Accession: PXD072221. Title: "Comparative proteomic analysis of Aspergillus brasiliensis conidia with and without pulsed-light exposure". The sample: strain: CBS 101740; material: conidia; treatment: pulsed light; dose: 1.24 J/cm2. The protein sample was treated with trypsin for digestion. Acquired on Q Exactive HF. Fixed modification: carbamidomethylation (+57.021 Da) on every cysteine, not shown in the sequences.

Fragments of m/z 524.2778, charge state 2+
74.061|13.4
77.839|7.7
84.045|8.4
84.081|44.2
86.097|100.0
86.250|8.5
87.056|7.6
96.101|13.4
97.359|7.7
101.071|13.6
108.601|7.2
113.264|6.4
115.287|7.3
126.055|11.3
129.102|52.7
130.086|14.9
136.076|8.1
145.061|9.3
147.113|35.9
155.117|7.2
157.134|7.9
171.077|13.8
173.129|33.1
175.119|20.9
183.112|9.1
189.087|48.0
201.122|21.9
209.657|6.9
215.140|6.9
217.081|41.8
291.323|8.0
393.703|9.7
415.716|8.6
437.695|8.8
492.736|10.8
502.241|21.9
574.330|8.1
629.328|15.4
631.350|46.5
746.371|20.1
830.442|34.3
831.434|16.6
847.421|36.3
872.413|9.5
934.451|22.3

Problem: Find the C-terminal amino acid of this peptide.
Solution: R (arginine).

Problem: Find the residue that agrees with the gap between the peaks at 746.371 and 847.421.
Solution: Difference 101.050, in line with threonine (T) (residue mass 101.048).

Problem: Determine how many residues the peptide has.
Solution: Residues: 10.

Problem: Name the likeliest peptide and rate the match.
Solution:
1. LSTDGSQLAR: 0.99

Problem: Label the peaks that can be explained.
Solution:
86.097  imm. L/I
631.350  y6
847.421  y8
173.129  a2
934.451  y9
201.122  b2
175.119  y1
746.371  y7
101.071  imm. Q
74.061  imm. T
183.112  b2-H2O
84.045  imm. Q-NH3
574.330  y5